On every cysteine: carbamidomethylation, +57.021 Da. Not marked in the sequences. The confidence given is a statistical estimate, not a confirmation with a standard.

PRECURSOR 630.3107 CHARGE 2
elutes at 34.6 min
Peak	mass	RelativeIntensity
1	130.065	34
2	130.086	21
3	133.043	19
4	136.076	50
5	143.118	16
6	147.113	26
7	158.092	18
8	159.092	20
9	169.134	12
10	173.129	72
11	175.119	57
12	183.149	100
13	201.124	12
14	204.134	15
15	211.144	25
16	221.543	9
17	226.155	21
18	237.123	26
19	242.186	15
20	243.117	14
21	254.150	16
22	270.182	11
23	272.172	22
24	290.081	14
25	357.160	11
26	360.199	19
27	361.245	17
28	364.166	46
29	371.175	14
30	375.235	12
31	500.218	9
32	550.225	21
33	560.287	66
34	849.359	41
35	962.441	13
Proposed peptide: SLPICEPVCGK
Chance of being right: 99%
Not ruled out: none
Calculated monoisotopic mass: 1258.6050 Da | Mass error: +1.5 ppm | Backbone bonds with an ion: 7 of 10 | Protein: Complement C1s subcomponent (MASP2, F6YAM5) | Residues: 427-437 | Species: Equus caballus | Precursor neutral mass: 1258.607 Da | Order not fixed by the main ion series: S1-L2, C5-E6, P7-V8
Peak assignments: 147.113 (y1) | 204.134 (y2) | 364.166 (y3) | 560.287 (y5) | 849.359 (y7) | 962.441 (y8) | 201.124 (b2) | 130.086 (y1-NH3) | 173.129 (a2) | 270.182 (a3) | 357.160 (internal PVC) | 371.175 (internal PIC) | 500.218 (internal PICE) | 133.043 (immonium C(cam))

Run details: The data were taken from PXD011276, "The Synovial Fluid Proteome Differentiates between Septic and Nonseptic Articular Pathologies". Sample organism: Equus caballus. Recorded for this sample: material: synovial fluid; health: osteoarthritis; extract: ProteoMiner low-abundance protein enrichment, on-bead tryptic digest. Digestion enzyme: trypsin. Instrument of acquisition: Q Exactive.